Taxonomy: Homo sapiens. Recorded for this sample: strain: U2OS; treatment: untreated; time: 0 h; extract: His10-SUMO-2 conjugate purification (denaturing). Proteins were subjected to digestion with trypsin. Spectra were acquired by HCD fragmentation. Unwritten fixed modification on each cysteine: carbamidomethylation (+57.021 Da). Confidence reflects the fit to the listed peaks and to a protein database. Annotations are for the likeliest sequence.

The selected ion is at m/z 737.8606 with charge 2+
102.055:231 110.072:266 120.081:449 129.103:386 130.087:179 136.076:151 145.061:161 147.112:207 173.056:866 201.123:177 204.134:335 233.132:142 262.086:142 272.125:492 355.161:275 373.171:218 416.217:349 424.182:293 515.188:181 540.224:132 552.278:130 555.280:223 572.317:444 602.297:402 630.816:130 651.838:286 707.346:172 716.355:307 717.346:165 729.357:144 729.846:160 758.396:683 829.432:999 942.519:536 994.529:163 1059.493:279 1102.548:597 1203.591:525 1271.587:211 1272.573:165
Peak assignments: 147.112 y1 +K | 204.134 y2 +G | 416.217 y4 +PD | 572.317 y5 +R | 758.396 y6 +W | 829.432 y7 +A | 942.519 y8 +L | 1102.548 y9 +C | 1203.591 y10 +T | 602.297 y10 2+ | 651.838 y11 2+ +V | 173.056 b1 +[+43.0058]-E | 272.125 b2 +V | 373.171 b3 +T | 1059.493 b8 | 1271.587 b10 +PD | 129.103 y1-H2O | 130.087 y1-NH3 | 355.161 b3-H2O | 515.188 b4-H2O | 145.061 a1 | 729.357 parent-NH3 2+ | 201.123 int VT | 262.086 int TC | 102.055 immonium E
Candidates:
1) [+43.0058]-EVTCLAWRPDGK [99%]
Modified residues: carbamylation on the N-terminus; Chemical formula: C63H99N19O20S; Calculated monoisotopic mass: 1473.7034 Da; Precursor mass error: +2.2 ppm; Share of listed intensity explained: 75%; Stretches of unproven order: P9-D10